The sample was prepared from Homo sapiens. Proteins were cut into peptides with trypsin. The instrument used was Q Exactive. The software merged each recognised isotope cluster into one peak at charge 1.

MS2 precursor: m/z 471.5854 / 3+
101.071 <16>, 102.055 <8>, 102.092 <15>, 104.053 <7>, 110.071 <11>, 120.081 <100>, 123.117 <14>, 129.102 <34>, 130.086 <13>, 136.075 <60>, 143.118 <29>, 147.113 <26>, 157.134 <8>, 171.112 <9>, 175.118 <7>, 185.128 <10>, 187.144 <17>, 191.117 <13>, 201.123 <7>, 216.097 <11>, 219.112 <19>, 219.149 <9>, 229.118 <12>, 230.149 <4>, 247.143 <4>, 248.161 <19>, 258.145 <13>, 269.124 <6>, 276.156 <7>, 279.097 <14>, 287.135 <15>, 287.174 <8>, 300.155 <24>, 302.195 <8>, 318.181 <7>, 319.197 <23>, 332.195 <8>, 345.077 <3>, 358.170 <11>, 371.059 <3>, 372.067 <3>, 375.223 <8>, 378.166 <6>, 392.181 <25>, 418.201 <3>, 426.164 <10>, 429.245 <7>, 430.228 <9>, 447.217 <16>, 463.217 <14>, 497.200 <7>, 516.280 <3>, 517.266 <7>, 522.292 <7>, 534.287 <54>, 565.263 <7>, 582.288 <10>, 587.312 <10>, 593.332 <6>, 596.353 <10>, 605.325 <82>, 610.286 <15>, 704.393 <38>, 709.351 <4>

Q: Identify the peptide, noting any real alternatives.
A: YDLAFVVASQATK
Match probability: 99%
Other candidates: nothing close

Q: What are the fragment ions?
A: y1 = 147.11, y2 = 248.16, y3 = 319.20, y5 = 534.29, y6 = 605.33, y7 = 704.39, b2 = 279.10, b3 = 392.18, b4 = 463.22, b5 = 610.29, b6 = 709.35, y1-H2O = 129.10, y1-NH3 = 130.09, y2-H2O = 230.15, y4-H2O = 429.25, y4-NH3 = 430.23, y5-H2O = 516.28, y6-H2O = 587.31, a5 = 582.29, int(VA-CO) = 143.12, int(LA-CO) = 157.13, int(VA) = 171.11, int(LA) = 185.13, int(AF-CO) = 191.12, int(DL-CO) = 201.12, int(SQ) = 216.10, int(AF) = 219.11, int(FV-CO) = 219.15, int(DL) = 229.12, int(FV) = 247.14, int(VAS) = 258.15, int(ASQ-H2O) = 269.12, int(ASQ) = 287.14, int(DLA) = 300.16, int(AFV) = 318.18, int(LAF) = 332.20, int(ASQA) = 358.17, imm. Q = 101.07, imm. F = 120.08, imm. Y = 136.08

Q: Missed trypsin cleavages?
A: No missed sites.

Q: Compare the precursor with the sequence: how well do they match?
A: Since the calculated m/z is 471.5855, the error works out to -0.3 ppm.

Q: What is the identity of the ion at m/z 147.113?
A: Assignment for m/z 147.113: y1, i.e. the last residue (K), charge 1+.